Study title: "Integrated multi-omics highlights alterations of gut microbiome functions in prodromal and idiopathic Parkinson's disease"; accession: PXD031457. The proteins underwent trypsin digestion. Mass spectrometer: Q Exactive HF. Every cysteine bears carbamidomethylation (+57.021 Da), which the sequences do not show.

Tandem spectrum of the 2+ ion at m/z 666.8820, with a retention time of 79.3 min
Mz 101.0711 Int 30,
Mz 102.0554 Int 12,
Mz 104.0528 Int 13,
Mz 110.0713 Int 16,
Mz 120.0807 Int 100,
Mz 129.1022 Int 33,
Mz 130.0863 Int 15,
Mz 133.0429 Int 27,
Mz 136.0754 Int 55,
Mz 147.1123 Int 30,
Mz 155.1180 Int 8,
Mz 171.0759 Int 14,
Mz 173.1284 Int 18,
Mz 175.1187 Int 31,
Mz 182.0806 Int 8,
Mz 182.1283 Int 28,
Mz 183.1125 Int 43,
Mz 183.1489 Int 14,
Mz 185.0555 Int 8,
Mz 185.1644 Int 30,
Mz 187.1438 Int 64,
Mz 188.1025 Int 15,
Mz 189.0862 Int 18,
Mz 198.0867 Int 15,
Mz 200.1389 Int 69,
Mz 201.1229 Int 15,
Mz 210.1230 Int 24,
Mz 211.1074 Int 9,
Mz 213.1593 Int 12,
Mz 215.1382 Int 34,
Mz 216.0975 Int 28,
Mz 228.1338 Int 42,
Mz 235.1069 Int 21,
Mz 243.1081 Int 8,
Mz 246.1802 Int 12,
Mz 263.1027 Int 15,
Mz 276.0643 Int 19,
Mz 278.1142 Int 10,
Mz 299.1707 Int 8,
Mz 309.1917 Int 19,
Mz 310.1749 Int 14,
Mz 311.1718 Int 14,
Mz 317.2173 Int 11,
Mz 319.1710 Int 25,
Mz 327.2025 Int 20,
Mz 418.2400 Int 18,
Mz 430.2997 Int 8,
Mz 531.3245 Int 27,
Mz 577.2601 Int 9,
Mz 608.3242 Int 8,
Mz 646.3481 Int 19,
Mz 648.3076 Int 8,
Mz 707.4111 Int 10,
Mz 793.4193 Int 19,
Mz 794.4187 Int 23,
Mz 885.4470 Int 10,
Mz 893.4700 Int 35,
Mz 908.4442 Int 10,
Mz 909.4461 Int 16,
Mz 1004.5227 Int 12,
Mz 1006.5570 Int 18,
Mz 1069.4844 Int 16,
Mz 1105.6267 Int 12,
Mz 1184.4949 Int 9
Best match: QVVLGEYNLAVK
Confidence: confident
Elemental formula: C61H101N15O18 | Error: +3.4 ppm | Explained intensity: 36% | Backbone bonds with an ion: 8 of 11 | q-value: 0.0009 | Neutral mass: 1331.749 Da | Residues the ladder does not order: Q1-V2, G5-E6, Y7-N8
Peak labels: a2 (200.14), Imm-Y (136.08), b2 (228.13), y8 (893.47), y1-H2O (129.10), a1 (101.07), y1 (147.11), b2-H2O (210.12), b3 (327.20), b3-H2O (309.19), y9 (1006.56), y1-NH3 (130.09), b3-NH3 (310.17), y2 (246.18), y10 (1105.63), Imm-E (102.06), y3 (317.22), y6 (707.41), b8-H2O (885.45), b2-NH3 (211.11), int. NLA (299.17), y4 (430.30)